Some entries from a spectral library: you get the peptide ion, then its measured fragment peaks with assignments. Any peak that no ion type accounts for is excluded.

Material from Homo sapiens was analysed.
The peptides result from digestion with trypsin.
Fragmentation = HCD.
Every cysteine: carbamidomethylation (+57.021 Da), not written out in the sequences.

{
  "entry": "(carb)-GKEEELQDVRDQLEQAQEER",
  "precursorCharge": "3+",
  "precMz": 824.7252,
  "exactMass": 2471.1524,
  "peakList": [
  {"Mz": 175.119, "i": 24, "annotation": "y1"},
  {"Mz": 212.103, "i": 16, "annotation": "b2-NH3"},
  {"Mz": 229.129, "i": 13, "annotation": "b2"},
  {"Mz": 244.093, "i": 4, "annotation": "internal QD"},
  {"Mz": 259.092, "i": 5, "annotation": "internal EE"},
  {"Mz": 304.162, "i": 16, "annotation": "y2"},
  {"Mz": 340.162, "i": 18, "annotation": "b3-H2O"},
  {"Mz": 341.146, "i": 7, "annotation": "b3-NH3"},
  {"Mz": 343.162, "i": 8, "annotation": "internal QDV"},
  {"Mz": 358.172, "i": 12, "annotation": "b3"},
  {"Mz": 388.136, "i": 5, "annotation": "internal EEE"},
  {"Mz": 487.215, "i": 10, "annotation": "b4"},
  {"Mz": 561.266, "i": 6, "annotation": "y4"},
  {"Mz": 616.259, "i": 4, "annotation": "b5"},
  {"Mz": 632.301, "i": 12, "annotation": "y5"},
  {"Mz": 701.345, "i": 9, "annotation": "y11^2"},
  {"Mz": 742.368, "i": 6, "annotation": "y12-NH3^2"},
  {"Mz": 750.874, "i": 100, "annotation": "y12^2"},
  {"Mz": 760.355, "i": 13, "annotation": "y6"},
  {"Mz": 799.383, "i": 5, "annotation": "y13-H2O^2"},
  {"Mz": 808.389, "i": 21, "annotation": "y13^2"},
  {"Mz": 819.052, "i": 10, "annotation": "precursor-NH3^3"},
  {"Mz": 863.913, "i": 7, "annotation": "y14-NH3^2"},
  {"Mz": 872.415, "i": 29, "annotation": "y14^2"},
  {"Mz": 889.397, "i": 11, "annotation": "y7"},
  {"Mz": 928.959, "i": 49, "annotation": "y15^2"},
  {"Mz": 993.479, "i": 46, "annotation": "y16^2"},
  {"Mz": 1049.006, "i": 7, "annotation": "y17-H2O^2"},
  {"Mz": 1049.498, "i": 16, "annotation": "y17-NH3^2"},
  {"Mz": 1058.002, "i": 62, "annotation": "y17^2"},
  {"Mz": 1113.516, "i": 21, "annotation": "y9-NH3"},
  {"Mz": 1122.523, "i": 66, "annotation": "y18^2"},
  {"Mz": 1130.553, "i": 6, "annotation": "y9"}
]
}
Certainty: 99%

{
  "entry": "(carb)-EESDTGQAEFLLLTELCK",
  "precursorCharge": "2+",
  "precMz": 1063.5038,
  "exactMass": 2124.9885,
  "peakList": [
  {"Mz": 130.086, "i": 27, "annotation": "y1-NH3"},
  {"Mz": 147.113, "i": 17, "annotation": "y1"},
  {"Mz": 173.056, "i": 80, "annotation": "b1"},
  {"Mz": 217.082, "i": 30, "annotation": "internal ES"},
  {"Mz": 286.104, "i": 19, "annotation": "internal SDT-H2O"},
  {"Mz": 287.133, "i": 41, "annotation": "internal TGQ"},
  {"Mz": 302.098, "i": 45, "annotation": "b2"},
  {"Mz": 304.115, "i": 19, "annotation": "internal SDT"},
  {"Mz": 307.144, "i": 100, "annotation": "y2"},
  {"Mz": 420.228, "i": 63, "annotation": "y3"},
  {"Mz": 457.267, "i": 17, "annotation": "internal LLTE"},
  {"Mz": 549.271, "i": 53, "annotation": "y4"},
  {"Mz": 587.195, "i": 27, "annotation": "b5-H2O"},
  {"Mz": 605.209, "i": 22, "annotation": "b5"},
  {"Mz": 650.317, "i": 96, "annotation": "y5"},
  {"Mz": 763.402, "i": 93, "annotation": "y6"},
  {"Mz": 861.325, "i": 16, "annotation": "b8"},
  {"Mz": 876.488, "i": 51, "annotation": "y7"},
  {"Mz": 989.574, "i": 19, "annotation": "y8"},
  {"Mz": 1136.653, "i": 34, "annotation": "y9"},
  {"Mz": 1265.697, "i": 36, "annotation": "y10"},
  {"Mz": 1336.725, "i": 55, "annotation": "y11"},
  {"Mz": 1521.811, "i": 28, "annotation": "y13"}
]
}
Certainty: 99%

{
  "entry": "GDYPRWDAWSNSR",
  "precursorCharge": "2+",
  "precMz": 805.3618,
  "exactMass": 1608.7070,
  "peakList": [
  {"Mz": 136.076, "i": 11, "annotation": "immonium Y"},
  {"Mz": 159.092, "i": 1, "annotation": "immonium W"},
  {"Mz": 175.119, "i": 6, "annotation": "y1"},
  {"Mz": 187.071, "i": 6, "annotation": "internal DA"},
  {"Mz": 233.129, "i": 4, "annotation": "internal YP-CO"},
  {"Mz": 245.124, "i": 1, "annotation": "y2-NH3"},
  {"Mz": 261.122, "i": 2, "annotation": "internal YP"},
  {"Mz": 359.166, "i": 1, "annotation": "y3-NH3"},
  {"Mz": 376.148, "i": 1, "annotation": "internal DYP"},
  {"Mz": 463.226, "i": 1, "annotation": "y4"},
  {"Mz": 589.276, "i": 2, "annotation": "b5"},
  {"Mz": 629.295, "i": 5, "annotation": "y10-NH3^2"},
  {"Mz": 637.800, "i": 6, "annotation": "y10^2"},
  {"Mz": 649.305, "i": 1, "annotation": "y5"},
  {"Mz": 710.327, "i": 3, "annotation": "y11-H2O^2"},
  {"Mz": 710.825, "i": 7, "annotation": "y11-NH3^2"},
  {"Mz": 719.338, "i": 100, "annotation": "y11^2"},
  {"Mz": 796.358, "i": 5, "annotation": "precursor-H2O^2"},
  {"Mz": 796.848, "i": 9, "annotation": "precursor-NH3^2"},
  {"Mz": 835.372, "i": 3, "annotation": "y7"},
  {"Mz": 890.376, "i": 13, "annotation": "b7"},
  {"Mz": 1021.446, "i": 5, "annotation": "y8"},
  {"Mz": 1147.490, "i": 4, "annotation": "b9"},
  {"Mz": 1257.568, "i": 4, "annotation": "y10-NH3"},
  {"Mz": 1348.577, "i": 1, "annotation": "b11"}
]
}
Certainty: 99%